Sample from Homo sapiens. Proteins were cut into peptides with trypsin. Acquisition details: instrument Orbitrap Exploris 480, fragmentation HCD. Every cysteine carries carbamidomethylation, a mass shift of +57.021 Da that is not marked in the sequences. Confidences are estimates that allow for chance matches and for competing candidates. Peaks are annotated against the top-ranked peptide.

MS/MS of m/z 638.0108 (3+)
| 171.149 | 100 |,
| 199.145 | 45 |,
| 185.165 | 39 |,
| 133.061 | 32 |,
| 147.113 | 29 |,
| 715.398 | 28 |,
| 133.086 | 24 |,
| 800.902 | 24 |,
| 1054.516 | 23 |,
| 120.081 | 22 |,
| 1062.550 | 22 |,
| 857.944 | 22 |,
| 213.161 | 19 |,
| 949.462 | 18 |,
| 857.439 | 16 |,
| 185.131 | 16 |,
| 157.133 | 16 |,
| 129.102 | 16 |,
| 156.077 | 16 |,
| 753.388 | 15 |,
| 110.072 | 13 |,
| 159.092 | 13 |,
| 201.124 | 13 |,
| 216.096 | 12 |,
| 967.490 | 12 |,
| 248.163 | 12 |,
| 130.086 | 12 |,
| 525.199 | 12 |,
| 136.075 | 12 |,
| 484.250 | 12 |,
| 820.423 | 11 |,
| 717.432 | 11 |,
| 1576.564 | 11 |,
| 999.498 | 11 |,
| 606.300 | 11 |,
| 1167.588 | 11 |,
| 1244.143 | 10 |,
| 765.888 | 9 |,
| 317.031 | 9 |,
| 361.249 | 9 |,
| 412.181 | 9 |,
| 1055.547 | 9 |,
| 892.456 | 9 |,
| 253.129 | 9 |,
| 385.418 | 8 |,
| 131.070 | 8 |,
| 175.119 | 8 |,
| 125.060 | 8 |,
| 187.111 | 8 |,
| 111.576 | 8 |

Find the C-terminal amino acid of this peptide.
Lysine (K).

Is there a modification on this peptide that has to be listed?
None.

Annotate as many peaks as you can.
110.072 immonium H | 120.081 immonium F | 129.102 y1-H2O | 130.086 y1-NH3 | 147.113 y1 | 171.149 a2 | 185.165 internal VL-CO | 199.145 b2 | 201.124 internal LS | 213.161 internal VL | 248.163 y2 | 361.249 y3 | 484.250 y8++ | 715.398 y6 | 800.902 y14++ | 857.439 y15++ | 857.944 y15++ 13C | 949.462 y8-H2O | 967.490 y8 | 1054.516 y9 | 1167.588 y10

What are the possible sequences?
VVLASQFLSHDPEQLTK 0.99

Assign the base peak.
m/z 171.149 corresponds to a2, i.e. the first 2 residues (VV), charge 1+, minus CO.

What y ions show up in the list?
y1, y2, y3, y6, y8, y9, y10, y14 and y15.